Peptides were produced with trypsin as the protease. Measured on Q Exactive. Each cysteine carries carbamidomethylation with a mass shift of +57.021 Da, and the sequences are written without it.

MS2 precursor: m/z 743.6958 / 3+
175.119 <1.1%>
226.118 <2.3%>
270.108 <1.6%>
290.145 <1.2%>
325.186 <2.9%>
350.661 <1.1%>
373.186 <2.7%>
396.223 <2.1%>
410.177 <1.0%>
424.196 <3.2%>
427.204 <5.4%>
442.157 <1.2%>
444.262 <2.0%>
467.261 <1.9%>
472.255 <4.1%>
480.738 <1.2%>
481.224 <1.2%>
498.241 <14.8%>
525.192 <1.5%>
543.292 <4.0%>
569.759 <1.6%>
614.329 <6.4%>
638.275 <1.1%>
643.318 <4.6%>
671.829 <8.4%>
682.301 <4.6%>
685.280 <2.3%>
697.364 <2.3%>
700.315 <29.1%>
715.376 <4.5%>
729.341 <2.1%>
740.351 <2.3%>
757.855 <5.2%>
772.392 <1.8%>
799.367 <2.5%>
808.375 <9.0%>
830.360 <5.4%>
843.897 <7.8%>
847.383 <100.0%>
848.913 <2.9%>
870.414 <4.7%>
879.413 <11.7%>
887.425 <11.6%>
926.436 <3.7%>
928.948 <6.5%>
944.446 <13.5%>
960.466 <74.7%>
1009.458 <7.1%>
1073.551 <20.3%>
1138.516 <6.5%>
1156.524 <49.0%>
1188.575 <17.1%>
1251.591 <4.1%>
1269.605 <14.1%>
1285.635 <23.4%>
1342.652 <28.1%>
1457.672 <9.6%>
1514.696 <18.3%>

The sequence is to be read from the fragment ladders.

The precursor, m/z 743.6958 with charge state 3+, has neutral mass 2228.066 Da.

For the y series, read from the C-terminus and start from water plus a proton (19.018):
y1 175.119: +156.101 = R
y2 290.145: +115.026 = D
y3 427.204: +137.059 = H
y4 498.241: +71.037 = A
y? 700.315: +202.074 = a mass that would fit A + M, or D + S
y? 847.383: +147.068 = F
y? 960.466: +113.083 = L/I
y? 1073.551: +113.085 = L/I
y? 1188.575: +115.024 = D
y? 1285.635: +97.060 = P
y? 1342.652: +57.017 = G
y? 1457.672: +115.020 = D
y? 1514.696: +57.024 = G
The last y ion falls 714.38 short of MH+, which corresponds to an unassigned stretch

b ladder as read from the N-terminus, with a proton (1.007) as the base:
b? 373.186: +372.179 = an unassigned stretch
b? 472.255: +99.069 = V
b? 543.292: +71.037 = A
b? 614.329: +71.037 = A
b? 715.376: +101.047 = T
b? 772.392: +57.016 = G
b? 887.425: +115.033 = D
b? 944.446: +57.021 = G
b? 1156.524: +212.078 = a mass that would fit D + P
b? 1269.605: +113.081 = L/I

Sequence with mass gaps: <372.179>VAATGDGPDLLF<202.074>AHDR. Mass does not tell L from I, so L stands for either.

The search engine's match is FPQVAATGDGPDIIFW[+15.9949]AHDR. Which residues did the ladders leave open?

FPQ accounts for the 372.179 gap (calc. 372.180).
W[+15.9949] accounts for the 202.074 gap (calc. 202.074).
The peptide's calculated mass is 2228.065 Da.

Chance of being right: 0.90
Marked peaks:
| m/z | ion |
|---|---|
| 175.119 | y1 |
| 290.145 | y2 |
| 427.204 | y3 |
| 498.241 | y4 |
| 700.315 | y5 |
| 350.661 | y5++ |
| 847.383 | y6 |
| 424.196 | y6++ |
| 960.466 | y7 |
| 480.738 | y7++ |
| 1073.551 | y8 |
| 1188.575 | y9 |
| 1285.635 | y10 |
| 643.318 | y10++ |
| 1342.652 | y11 |
| 671.829 | y11++ |
| 1457.672 | y12 |
| 729.341 | y12++ |
| 1514.696 | y13 |
| 757.855 | y13++ |
| 808.375 | y14++ |
| 843.897 | y15++ |
| 879.413 | y16++ |
| 928.948 | y17++ |
| 373.186 | b3 |
| 472.255 | b4 |
| 543.292 | b5 |
| 614.329 | b6 |
| 715.376 | b7 |
| 772.392 | b8 |
| 887.425 | b9 |
| 944.446 | b10 |
| 1156.524 | b12 |
| 1269.605 | b13 |
| 410.177 | y3-NH3 |
| 682.301 | y5-H2O |
| 830.360 | y6-NH3 |
| 799.367 | y14-H2O++ |
| 697.364 | b7-H2O |
| 926.436 | b10-H2O |
| 1138.516 | b12-H2O |
| 1251.591 | b13-H2O |
| 444.262 | a4 |
| 226.118 | internal PQ |
| 270.108 | internal DGP |
| 325.186 | internal PQV |
| 396.223 | internal PQVA |
| 467.261 | internal PQVAA |